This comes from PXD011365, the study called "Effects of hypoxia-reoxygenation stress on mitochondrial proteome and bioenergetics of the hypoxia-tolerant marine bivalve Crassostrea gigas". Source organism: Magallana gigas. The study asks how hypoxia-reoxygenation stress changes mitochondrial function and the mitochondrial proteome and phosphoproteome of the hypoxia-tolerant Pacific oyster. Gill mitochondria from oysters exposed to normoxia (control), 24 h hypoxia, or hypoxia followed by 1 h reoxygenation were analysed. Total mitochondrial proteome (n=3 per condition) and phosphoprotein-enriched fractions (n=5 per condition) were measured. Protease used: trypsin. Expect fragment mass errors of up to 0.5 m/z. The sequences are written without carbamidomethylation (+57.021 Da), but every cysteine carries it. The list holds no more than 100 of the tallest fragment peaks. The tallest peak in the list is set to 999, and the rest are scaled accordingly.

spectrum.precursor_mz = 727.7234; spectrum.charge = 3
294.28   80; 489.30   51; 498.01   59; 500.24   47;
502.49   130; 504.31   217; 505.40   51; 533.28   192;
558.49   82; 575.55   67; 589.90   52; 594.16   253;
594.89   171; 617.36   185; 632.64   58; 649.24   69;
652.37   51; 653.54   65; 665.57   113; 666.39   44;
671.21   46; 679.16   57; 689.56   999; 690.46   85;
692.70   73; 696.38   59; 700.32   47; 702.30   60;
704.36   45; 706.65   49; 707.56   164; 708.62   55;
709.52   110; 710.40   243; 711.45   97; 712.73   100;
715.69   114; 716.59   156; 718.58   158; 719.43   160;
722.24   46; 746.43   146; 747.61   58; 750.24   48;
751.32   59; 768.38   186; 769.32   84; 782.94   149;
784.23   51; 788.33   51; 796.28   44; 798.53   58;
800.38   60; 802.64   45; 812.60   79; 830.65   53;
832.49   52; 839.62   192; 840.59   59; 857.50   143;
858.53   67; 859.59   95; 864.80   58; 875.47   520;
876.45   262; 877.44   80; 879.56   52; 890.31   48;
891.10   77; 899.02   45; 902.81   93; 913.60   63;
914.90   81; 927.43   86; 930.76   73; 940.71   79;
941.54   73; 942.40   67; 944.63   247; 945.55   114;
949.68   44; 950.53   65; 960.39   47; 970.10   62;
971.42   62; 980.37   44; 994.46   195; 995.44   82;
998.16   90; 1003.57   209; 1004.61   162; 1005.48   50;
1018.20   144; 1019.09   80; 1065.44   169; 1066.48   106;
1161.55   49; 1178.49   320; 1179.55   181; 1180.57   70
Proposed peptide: N[Deamidated]GNDRPLPEAIKEELPLFK
Confidence: moderate, 75%
Other contenders: NGN[Deamidated]DRPLPEAIKEELPLFK, very low, 15%
Precursor neutral mass: 2180.148 Da
Identified fragments (first sequence): {"y2": 294.28, "y8(2+)": 502.49, "y4": 504.31, "y4 iso1": 505.40, "b10(2+)": 533.28, "b11(2+)": 589.90, "y15(3+) or y10(2+)": 594.16, "y5": 617.36, "y18(3+)": 689.56, "y12(2+)": 707.56, "b13-H2O(2+)": 709.52, "b13(2+)": 718.58, "y6": 746.43, "y6 iso1": 747.61, "b7-NH3": 751.32, "b7": 768.38, "b7 iso1": 769.32, "b14(2+)": 782.94, "y14(2+)": 812.60, "b15(2+)": 839.62, "y7-H2O": 857.50, "y7": 875.47, "y7 iso1": 876.45, "b17(2+)": 944.63, "b9": 994.46, "b9 iso1": 995.44, "y8": 1003.57, "y8 iso1": 1004.61, "b18(2+)": 1018.20, "b10": 1065.44, "b10 iso1": 1066.48, "b11": 1178.49, "b11 iso1": 1179.55}